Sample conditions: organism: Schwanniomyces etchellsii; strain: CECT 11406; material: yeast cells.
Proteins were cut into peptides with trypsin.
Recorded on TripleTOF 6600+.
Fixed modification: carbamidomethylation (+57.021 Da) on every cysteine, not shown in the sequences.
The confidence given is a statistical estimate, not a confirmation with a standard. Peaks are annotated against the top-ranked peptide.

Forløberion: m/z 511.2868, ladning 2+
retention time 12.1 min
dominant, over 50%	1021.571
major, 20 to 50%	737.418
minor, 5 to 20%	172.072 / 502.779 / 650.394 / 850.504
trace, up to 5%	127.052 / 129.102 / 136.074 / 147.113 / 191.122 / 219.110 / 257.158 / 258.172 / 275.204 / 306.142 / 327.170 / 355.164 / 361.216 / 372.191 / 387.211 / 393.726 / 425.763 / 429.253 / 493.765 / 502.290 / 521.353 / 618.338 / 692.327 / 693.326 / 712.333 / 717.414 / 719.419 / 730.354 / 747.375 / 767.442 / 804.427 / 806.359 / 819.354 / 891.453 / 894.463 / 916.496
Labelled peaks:
y1	147.113
y2	275.204
y4	521.353
y5	650.394
y6	737.418
y7	850.504
y7++	425.763
b2	172.072
b4	372.191
b7	747.375
y1-H2O	129.102
y6-H2O	719.419
b4-NH3	355.164
b7-NH3	730.354
a3	257.158
precursor-H2O++	502.290
precursor-NH3++	502.779
precursor	1021.571
Sequences that fit:
1. GNLSEFVKK: secure
Modified residues: none
Elemental formula: C46H76N12O14
Theoretical neutral mass: 1020.5604 Da
Matched intensity: 83%
Precursor neutral mass: 1020.559 Da
Residues whose order the peaks leave open: G1-N2, F6-V7